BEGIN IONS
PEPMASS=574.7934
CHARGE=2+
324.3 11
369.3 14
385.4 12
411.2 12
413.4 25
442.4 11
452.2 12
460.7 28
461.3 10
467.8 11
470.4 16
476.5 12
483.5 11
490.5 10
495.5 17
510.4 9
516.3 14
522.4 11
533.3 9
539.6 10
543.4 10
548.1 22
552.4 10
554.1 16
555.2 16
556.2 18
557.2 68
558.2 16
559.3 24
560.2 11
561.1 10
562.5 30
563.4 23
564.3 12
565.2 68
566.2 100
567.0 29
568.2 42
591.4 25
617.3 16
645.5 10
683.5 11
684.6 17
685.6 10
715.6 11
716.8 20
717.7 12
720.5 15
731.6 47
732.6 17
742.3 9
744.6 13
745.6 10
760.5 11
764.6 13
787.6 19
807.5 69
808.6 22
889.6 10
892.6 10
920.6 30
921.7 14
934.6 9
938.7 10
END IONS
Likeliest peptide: EVISEDSTIR
Estimated probability: 99%
Competing matches: none
PTMs: none | Elemental formula: C47H81N13O20 | Calculated monoisotopic mass: 1147.5721 Da | Intensity explained: 25% | Cleavages seen: 6 of 9 | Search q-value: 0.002 | Residues whose order the peaks leave open: E1-V2, T8-R10
Labelled peaks: b3-H2O 324.3, y4 476.5, precursor-H2O++ 566.2, y5 591.4, y6 720.5, b7 760.5, y7 807.5, y7 isotope 808.6, y8 920.6, y8 isotope 921.7

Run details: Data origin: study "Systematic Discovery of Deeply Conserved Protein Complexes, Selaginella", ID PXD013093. The material is from Selaginella moellendorffii. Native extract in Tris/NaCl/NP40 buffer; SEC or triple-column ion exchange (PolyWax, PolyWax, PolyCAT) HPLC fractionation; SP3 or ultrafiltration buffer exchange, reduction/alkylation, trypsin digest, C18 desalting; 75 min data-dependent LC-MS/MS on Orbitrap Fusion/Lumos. The sample: run type: fraction series; material: green tissue; extract: native protein extract, size exclusion chromatography; fraction: SEC fraction 05. Cleavage enzyme: trypsin. Spectrometer: Orbitrap Fusion Lumos. The fragment scans are low resolution (about ±0.5 m/z).